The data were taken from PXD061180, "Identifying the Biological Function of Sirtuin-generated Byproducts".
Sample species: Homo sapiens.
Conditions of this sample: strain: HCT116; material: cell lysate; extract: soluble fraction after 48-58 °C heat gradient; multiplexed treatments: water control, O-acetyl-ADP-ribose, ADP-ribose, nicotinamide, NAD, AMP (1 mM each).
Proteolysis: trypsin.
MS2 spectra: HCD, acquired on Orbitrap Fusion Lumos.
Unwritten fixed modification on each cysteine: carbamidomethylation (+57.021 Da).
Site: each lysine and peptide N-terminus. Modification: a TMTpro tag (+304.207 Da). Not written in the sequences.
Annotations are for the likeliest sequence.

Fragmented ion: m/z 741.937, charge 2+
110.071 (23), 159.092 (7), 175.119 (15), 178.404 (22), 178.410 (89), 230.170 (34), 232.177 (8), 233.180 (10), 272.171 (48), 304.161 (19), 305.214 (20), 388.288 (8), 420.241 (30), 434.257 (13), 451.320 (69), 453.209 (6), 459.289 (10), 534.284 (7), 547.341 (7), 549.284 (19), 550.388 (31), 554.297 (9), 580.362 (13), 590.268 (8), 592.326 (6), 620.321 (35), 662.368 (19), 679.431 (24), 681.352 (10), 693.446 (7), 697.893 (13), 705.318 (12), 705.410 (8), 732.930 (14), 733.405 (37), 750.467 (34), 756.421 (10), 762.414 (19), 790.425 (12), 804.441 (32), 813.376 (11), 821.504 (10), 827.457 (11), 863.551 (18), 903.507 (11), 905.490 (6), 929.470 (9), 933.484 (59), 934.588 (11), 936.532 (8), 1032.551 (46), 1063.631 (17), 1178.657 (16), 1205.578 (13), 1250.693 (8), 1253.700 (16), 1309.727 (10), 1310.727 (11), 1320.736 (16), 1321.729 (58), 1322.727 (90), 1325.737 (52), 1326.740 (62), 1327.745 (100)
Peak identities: 305.214 whole tag, 420.241 b1, 451.320 y1, 459.289 y6-NH3^2, 549.284 b2, 550.388 y2, 592.326 a3, 620.321 b3, 679.431 y3, 705.410 a4, 732.930 p-H2O^2, 733.405 b4, 750.467 y4, 804.441 b5, 863.551 y5, 905.490 a6, 933.484 b6, 934.588 y6, 1032.551 b7, 1063.631 y7
Ranked matches:
1) DEALAEVK (secure, 99%)
Formula: C53[13C]14H113N11[15N]4O21; Explained intensity: 35%; Backbone bonds with an ion: 7 of 7; Observed mass: 1481.859 Da; Stretches of unproven order: none